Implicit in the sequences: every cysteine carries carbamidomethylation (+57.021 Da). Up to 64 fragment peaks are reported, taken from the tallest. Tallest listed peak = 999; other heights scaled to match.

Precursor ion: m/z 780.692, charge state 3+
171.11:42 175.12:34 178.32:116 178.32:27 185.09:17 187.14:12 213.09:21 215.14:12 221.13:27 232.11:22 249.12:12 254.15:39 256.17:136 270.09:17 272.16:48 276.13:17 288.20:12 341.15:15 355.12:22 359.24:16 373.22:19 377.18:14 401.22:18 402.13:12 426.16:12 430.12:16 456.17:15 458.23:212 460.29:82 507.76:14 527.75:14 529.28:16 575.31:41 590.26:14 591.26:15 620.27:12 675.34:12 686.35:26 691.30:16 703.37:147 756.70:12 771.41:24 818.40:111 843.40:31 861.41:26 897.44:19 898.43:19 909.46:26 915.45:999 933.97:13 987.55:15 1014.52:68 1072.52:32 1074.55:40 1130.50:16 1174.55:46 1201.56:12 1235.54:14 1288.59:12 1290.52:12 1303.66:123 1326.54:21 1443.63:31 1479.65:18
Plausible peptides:
1. GLTFQQN[+0.9840]ASSMCVPDQDTAIR (very likely)
Modifications: deamidation on N7 | Calculated monoisotopic mass: 2339.0522 Da | Intensity explained: 73% | Observed mass: 2339.054 Da | Order not shown by the fragments: G1-L2, F4-Q6, N7-A8, S9-M11
Assignments: 175.12 = y1, 288.20 = y2, 359.24 = y3, 460.29 = y4, 575.31 = y5, 703.37 = y6, 818.40 = y7, 915.45 = y8, 458.23 = y8(2+), 1014.52 = y9, 507.76 = y9(2+), 1174.55 = y10, 1479.65 = y13, 171.11 = b2, 272.16 = b3, 675.34 = b6, 861.41 = b8, 1326.54 = b12, 686.35 = y6-NH3, 897.44 = y8-H2O, 898.43 = y8-NH3, 254.15 = b3-H2O, 401.22 = b4-H2O, 529.28 = b5-H2O, 843.40 = b8-H2O, 185.09 = internal-PD-CO, 187.14 = internal-LT-CO, 213.09 = internal-PD, 215.14 = internal-LT, 221.13 = internal-TF-CO, 249.12 = internal-TF, 276.13 = internal-FQ, 341.15 = internal-PDQ, 377.18 = internal-TFQ, 456.17 = internal-PDQD

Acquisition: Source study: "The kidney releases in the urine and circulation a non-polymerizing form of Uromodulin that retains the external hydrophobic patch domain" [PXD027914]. The sample is from Homo sapiens. Conditions of this sample: method: Orbitrap Fusion Lumos, trypsin digest, EThcD. The digesting enzyme was trypsin. For these spectra the fragmentation method was HCD.